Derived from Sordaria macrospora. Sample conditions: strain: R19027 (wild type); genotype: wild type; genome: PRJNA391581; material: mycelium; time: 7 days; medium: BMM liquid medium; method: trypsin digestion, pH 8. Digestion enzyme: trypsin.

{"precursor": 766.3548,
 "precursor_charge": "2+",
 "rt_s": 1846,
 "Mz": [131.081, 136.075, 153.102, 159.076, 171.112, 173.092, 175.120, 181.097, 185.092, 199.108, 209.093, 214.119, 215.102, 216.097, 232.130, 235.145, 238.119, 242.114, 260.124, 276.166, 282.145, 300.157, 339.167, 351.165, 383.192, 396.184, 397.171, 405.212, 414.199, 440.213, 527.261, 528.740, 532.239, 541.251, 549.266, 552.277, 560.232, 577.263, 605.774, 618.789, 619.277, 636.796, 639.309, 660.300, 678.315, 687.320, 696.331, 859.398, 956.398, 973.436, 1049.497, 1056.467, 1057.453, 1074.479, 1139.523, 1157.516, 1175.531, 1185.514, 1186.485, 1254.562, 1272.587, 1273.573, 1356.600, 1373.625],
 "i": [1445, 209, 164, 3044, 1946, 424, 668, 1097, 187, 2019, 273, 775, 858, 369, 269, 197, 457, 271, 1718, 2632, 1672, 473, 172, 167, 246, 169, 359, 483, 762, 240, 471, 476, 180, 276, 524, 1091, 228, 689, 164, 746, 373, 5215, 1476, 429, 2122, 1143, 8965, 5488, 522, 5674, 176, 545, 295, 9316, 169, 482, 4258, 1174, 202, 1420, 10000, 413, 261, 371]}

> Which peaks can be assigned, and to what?
175.120 = y1 +R | 276.166 = y2 +T | 405.212 = y3 +E | 552.277 = y4 +F | 639.309 = y5 +S | 696.331 = y6 +G | 859.398 = y7 +Y | 973.436 = y8 +N | 1074.479 = y9 +T | 1175.531 = y10 +T | 1272.587 = y11 +P | 636.796 = y11 2+ | 1373.625 = y12 +T | 687.320 = y12 2+ | 159.076 = b2 +SA | 260.124 = b3 +T | 678.315 = y6-H2O | 1056.467 = y9-H2O | 1057.453 = y9-NH3 | 528.740 = y9-H2O 2+ | 1157.516 = y10-H2O | 1356.600 = y12-NH3 | 242.114 = b3-H2O | 339.167 = b4-H2O | 440.213 = b5-H2O | 131.081 = a2 | 232.130 = a3 | 171.112 = int. TP-CO | 173.092 = int. AT | 181.097 = int. TP-H2O | 199.108 = int. TP | 216.097 = int. TN | 282.145 = int. TPT-H2O | 300.157 = int. TPT | 414.199 = int. PTTN | 577.263 = int. PTTNY | 136.075 = immonium Y

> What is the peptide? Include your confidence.
SATPTTNYGSFETR
Match confidence: secure

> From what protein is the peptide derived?
Amino acid transporter transmembrane domain-containing protein (SMACR_02631, A0A8S9A628), residues 141 to 154.

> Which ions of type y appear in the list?
y1, y2, y3, y4, y5, y6, y7, y8, y9, y10, y11 and y12.

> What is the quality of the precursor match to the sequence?
theoretical_mz=766.3548; error=0.0 ppm.